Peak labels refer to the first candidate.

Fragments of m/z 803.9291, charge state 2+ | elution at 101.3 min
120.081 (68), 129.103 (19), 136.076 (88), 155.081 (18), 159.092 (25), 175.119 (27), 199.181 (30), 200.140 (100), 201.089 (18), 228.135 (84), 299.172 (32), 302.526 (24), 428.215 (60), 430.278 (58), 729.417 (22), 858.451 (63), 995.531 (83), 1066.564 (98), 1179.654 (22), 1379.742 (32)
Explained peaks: {"175.12": "y1", "430.28": "y4", "995.53": "y9", "1066.56": "y10", "1179.65": "y11", "1379.74": "y13", "228.14": "b2", "299.17": "b3", "428.22": "b4", "200.14": "a2", "201.09": "internal AE"}
Call: NIAEIAHEIADLAAR
Certainty: 99%
Modifications: none; Molecular formula: C69H115N21O23; Mass error: -2.4 ppm; Explained intensity: 63%; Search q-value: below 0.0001; Order taken from the database: N1-I2, H7-D11, L12-A14

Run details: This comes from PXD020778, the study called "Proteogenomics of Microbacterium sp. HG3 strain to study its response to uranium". Sample species: Microbacterium sp. The sample: strain: HG3. The digesting enzyme was trypsin. Spectra were acquired on Q Exactive HF.